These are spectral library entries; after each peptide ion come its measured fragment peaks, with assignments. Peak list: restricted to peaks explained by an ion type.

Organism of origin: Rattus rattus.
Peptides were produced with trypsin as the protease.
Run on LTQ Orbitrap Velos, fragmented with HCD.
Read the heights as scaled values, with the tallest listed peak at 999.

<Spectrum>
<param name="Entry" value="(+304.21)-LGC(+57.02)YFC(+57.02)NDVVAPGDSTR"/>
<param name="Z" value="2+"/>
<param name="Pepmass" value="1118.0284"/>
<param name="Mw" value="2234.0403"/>
<mz_array>112.087 133.043 136.076 158.093 175.119 189.087 218.060 259.140 270.109 275.081 276.167 305.209 308.107 329.145 345.189 346.171 357.141 363.199 381.121 390.108 390.298 418.294 471.168 475.315 537.177 607.351 615.275 632.300 635.345 686.310 703.338 770.413 798.411 802.406 901.474</mz_array>
<intensity_array>62 96 151 181 535 71 80 76 358 54 87 148 73 96 68 51 114 999 62 206 152 541 52 205 87 178 187 443 155 60 217 102 68 117 232</intensity_array>
<label>"R-NH3 immonium" "C(cam) immonium" "Y immonium" "y(1)-NH3" "y(1)" "int. ST" "int. GC(+57.02)" "y(2)-NH3" "int. PGD" "int. C(+57.02)N" "y(2)" "cleaved tag" "int. FC(+57.02)" "int. NDV" "y(3)-H2O" "y(3)-NH3" "int. PGDS" "y(3)" "int. GC(+57.02)Y" "int. C(+57.02)ND" "a(1)" "b(1)" "int. C(+57.02)YF" "b(2)" "int. FC(+57.02)ND" "a(3)" "y(6)-NH3" "y(6)" "b(3)" "y(7)-NH3" "y(7)" "a(4)" "b(4)" "y(8)" "y(9)"</label>
</Spectrum>
Estimated confidence: firm, 99%

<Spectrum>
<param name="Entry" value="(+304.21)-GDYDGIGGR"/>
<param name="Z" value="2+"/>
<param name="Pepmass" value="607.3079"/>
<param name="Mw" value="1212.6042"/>
<mz_array>112.087 136.076 143.118 157.108 158.092 171.113 175.119 215.114 232.141 251.103 272.135 279.098 289.162 336.119 362.231 385.219 402.245 442.241 459.267 477.258 557.273 574.292 640.323 737.357 755.347 812.370 907.449</mz_array>
<intensity_array>102 256 79 31 328 27 308 90 50 38 287 99 92 110 106 29 42 88 999 297 32 38 42 259 103 126 46</intensity_array>
<label>"R-NH3 immonium" "Y immonium" "int. GI-CO" "y(1)-H2O" "y(1)-NH3" "int. GI" "y(1)" "y(2)-NH3" "y(2)" "int. DY-CO" "y(3)-NH3" "int. DY" "y(3)" "int. YDG" "b(1)" "y(4)-NH3" "y(4)" "y(5)-NH3" "y(5)" "b(2)" "y(6)-NH3" "y(6)" "b(3)" "y(7)" "b(4)" "b(5)" "b(6)-H2O"</label>
</Spectrum>
Estimated confidence: firm, 99%

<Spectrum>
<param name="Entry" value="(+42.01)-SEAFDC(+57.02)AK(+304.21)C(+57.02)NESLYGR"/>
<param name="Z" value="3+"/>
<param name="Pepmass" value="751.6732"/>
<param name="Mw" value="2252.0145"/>
<mz_array>102.055 130.050 133.043 136.075 158.092 175.119 232.140 241.081 259.092 263.102 302.133 305.209 312.118 330.129 334.139 378.176 395.203 477.197 508.287 595.319 664.370 706.351 715.870 724.361 779.398 831.404 838.404 888.916 962.453 981.410 998.433</mz_array>
<intensity_array>245 477 74 63 66 373 256 999 300 53 47 91 78 670 49 66 252 73 123 349 47 57 152 159 65 168 198 131 83 67 308</intensity_array>
<label>"a(1)" "b(1)" "C(cam) immonium" "Y immonium" "y(1)-NH3" "y(1)" "y(2)" "b(2)-H2O" "b(2)" "int. FD" "a(3)" "cleaved tag" "b(3)-H2O" "b(3)" "int. AFD" "y(3)-NH3" "y(3)" "b(4)" "y(4)" "y(5)" "int. C(+57.02)AK(+304.21)" "y(6)-H2O" "y(9)²⁺" "y(6)" "int. DC(+57.02)AK(+304.21)" "y(11)²⁺" "y(7)" "y(12)²⁺" "y(13)²⁺" "y(8)-NH3" "y(8)"</label>
</Spectrum>
Estimated confidence: good, 90%

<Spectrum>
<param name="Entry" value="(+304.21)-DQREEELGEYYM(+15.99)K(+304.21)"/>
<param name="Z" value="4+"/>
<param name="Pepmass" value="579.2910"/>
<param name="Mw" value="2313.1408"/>
<mz_array>102.055 136.076 187.071 267.680 299.679 305.210 349.212 381.210 417.222 420.236 451.315 481.744 534.352 546.265 598.350 602.807 631.318 686.834 695.840 697.416 761.415 768.359 777.371 1074.495 1091.526 1261.623 1390.673</mz_array>
<intensity_array>41 999 25 84 30 44 50 27 14 202 280 59 161 250 124 129 292 17 613 38 23 14 109 18 28 15 28</intensity_array>
<label>"E immonium" "Y immonium" "int. GE" "y(2)-CH4SO²⁺" "y(2)²⁺" "cleaved tag" "y(3)-CH4SO²⁺" "y(3)²⁺" "b(4)²⁺" "b(1)" "y(1)" "b(5)²⁺" "y(2)-CH4SO" "b(6)²⁺" "y(2)" "b(7)²⁺" "b(8)²⁺" "b(9)-H2O²⁺" "b(9)²⁺" "y(3)-CH4SO" "y(3)" "b(10)-H2O²⁺" "b(10)²⁺" "b(6)-NH3" "b(6)" "b(8)" "b(9)"</label>
</Spectrum>
Estimated confidence: firm, 99%

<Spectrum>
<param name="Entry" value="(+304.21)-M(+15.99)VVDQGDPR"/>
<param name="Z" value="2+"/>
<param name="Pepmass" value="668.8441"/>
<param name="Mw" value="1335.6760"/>
<mz_array>112.087 157.108 158.093 175.119 254.161 255.145 272.172 305.210 452.245 487.315 523.318 551.314 572.279 586.384 701.411 1001.519</mz_array>
<intensity_array>17 17 42 346 50 119 999 12 73 56 13 17 18 22 37 13</intensity_array>
<label>"R-NH3 immonium" "y(1)-H2O" "y(1)-NH3" "y(1)" "y(2)-H2O" "y(2)-NH3" "y(2)" "cleaved tag" "b(1)" "b(2)-CH4SO" "a(2)" "b(2)" "y(5)" "b(3)-CH4SO" "b(4)-CH4SO" "b(7)-CH4SO"</label>
</Spectrum>
Estimated confidence: firm, 99%

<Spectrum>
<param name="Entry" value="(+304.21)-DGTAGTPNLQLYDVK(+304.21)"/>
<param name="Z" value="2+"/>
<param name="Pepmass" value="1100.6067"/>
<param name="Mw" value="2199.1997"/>
<mz_array>101.071 136.076 305.209 325.187 392.181 420.236 451.315 453.245 477.257 550.379 560.295 578.305 621.346 631.332 649.342 665.411 688.355 706.365 779.418 789.401 807.412 1018.509</mz_array>
<intensity_array>38 117 72 305 60 999 343 204 235 251 200 280 90 90 244 46 60 316 164 297 292 106</intensity_array>
<label>"Q immonium" "Y immonium" "cleaved tag" "int. PNL" "int. LYD" "b(1)" "y(1)" "int. PNLQ" "b(2)" "y(2)" "b(3)-H2O" "b(3)" "a(4)" "b(4)-H2O" "b(4)" "y(3)" "b(5)-H2O" "b(5)" "a(6)" "b(6)-H2O" "b(6)" "b(8)"</label>
</Spectrum>
Estimated confidence: firm, 99%